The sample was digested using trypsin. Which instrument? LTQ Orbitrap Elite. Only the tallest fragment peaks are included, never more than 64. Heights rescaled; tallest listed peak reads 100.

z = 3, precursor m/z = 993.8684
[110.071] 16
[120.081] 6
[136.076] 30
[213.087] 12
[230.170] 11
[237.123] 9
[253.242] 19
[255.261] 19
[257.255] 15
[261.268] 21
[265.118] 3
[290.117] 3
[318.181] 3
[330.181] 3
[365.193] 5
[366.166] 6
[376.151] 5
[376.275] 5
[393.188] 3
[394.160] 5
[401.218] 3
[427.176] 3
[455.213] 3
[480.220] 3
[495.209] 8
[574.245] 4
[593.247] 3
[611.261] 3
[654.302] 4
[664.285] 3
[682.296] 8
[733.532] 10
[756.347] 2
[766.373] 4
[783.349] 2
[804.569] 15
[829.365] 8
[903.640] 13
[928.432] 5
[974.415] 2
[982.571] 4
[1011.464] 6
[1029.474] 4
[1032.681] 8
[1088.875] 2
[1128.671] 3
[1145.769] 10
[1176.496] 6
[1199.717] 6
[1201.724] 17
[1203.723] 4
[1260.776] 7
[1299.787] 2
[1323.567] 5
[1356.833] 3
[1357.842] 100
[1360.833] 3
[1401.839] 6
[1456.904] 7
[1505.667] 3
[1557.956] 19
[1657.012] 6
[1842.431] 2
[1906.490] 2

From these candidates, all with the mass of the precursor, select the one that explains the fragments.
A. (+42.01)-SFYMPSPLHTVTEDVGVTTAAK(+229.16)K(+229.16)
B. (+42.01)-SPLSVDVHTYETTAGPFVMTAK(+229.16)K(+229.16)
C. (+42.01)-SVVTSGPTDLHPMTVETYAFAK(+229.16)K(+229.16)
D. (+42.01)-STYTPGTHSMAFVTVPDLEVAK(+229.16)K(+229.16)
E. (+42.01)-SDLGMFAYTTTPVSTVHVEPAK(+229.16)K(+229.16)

D, (+42.01)-STYTPGTHSMAFVTVPDLEVAK(+229.16)K(+229.16). Matched ions (b and y): 3 for A, 3 for B, 3 for C, 16 for D and 3 for E.

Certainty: firm
Peak identities:
110.07 → H immonium
120.08 → F immonium
136.08 → Y immonium
213.09 → b2-H2O
230.17 → whole tag
237.12 → int TY-CO
265.12 → int TY
290.12 → int SMA
318.18 → int AFV
366.17 → a3
376.15 → b3-H2O
376.28 → y1
393.19 → int PGTH
394.16 → b3
427.18 → int HSMA
455.21 → int PDLE
480.22 → int PGTHS
495.21 → b4
574.25 → b5-H2O
611.26 → int PGTHSM
733.53 → y2
804.57 → y3
903.64 → y4
974.42 → b9
1032.68 → y5
1145.77 → y6
1176.50 → b11
1260.78 → y7
1323.57 → b12
1357.84 → y8
1456.90 → y9
1505.67 → b14-H2O
1557.96 → y10
1657.01 → y11